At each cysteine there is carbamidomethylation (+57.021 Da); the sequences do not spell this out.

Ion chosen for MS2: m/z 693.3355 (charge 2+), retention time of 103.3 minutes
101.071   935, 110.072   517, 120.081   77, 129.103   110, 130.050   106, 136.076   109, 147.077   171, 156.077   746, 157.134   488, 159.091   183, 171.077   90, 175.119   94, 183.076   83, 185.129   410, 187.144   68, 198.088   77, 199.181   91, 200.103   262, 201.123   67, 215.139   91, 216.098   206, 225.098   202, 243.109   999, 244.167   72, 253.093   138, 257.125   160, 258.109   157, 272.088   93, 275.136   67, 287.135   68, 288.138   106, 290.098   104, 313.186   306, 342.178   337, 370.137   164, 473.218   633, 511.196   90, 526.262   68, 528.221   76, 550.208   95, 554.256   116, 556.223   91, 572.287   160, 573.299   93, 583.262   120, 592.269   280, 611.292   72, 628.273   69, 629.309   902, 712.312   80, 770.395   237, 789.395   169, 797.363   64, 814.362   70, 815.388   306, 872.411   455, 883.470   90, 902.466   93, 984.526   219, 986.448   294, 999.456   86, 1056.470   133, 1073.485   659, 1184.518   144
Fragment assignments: [(156.077, "y1+"), (243.109, "y2+"), (342.178, "y3+"), (473.218, "y4+"), (572.287, "y5+"), (629.309, "y6+"), (815.388, "y7+"), (872.411, "y8+"), (986.448, "y9+"), (1073.485, "y10+"), (185.129, "b2+"), (313.186, "b3+"), (225.098, "y2-H2O+"), (611.292, "y6-H2O+"), (1184.518, "y11-NH3+"), (592.269, "y11-H2O++"), (554.256, "b6-NH3+"), (797.363, "b8-NH3+"), (157.134, "a2+"), (198.088, "int(QS-H2O)"), (200.103, "int(AQ)"), (216.098, "int(QS)"), (287.135, "int(AQS)"), (288.138, "int(GVM)"), (101.071, "imm Q"), (110.072, "imm H"), (159.091, "imm W")]
Putative IDs:
1. LAQSNGWGVMVSH | confident, 99%
Modifications: none; Theoretical neutral mass: 1384.6558 Da; Error: +0.5 ppm; Share of listed intensity explained: 71%; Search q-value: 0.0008; Observed mass: 1384.656 Da

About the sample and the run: Conditions of this sample: organism: Gallus gallus; fraction: high-pH fraction 7. enzyme=trypsin. Acquisition: HCD on Q Exactive.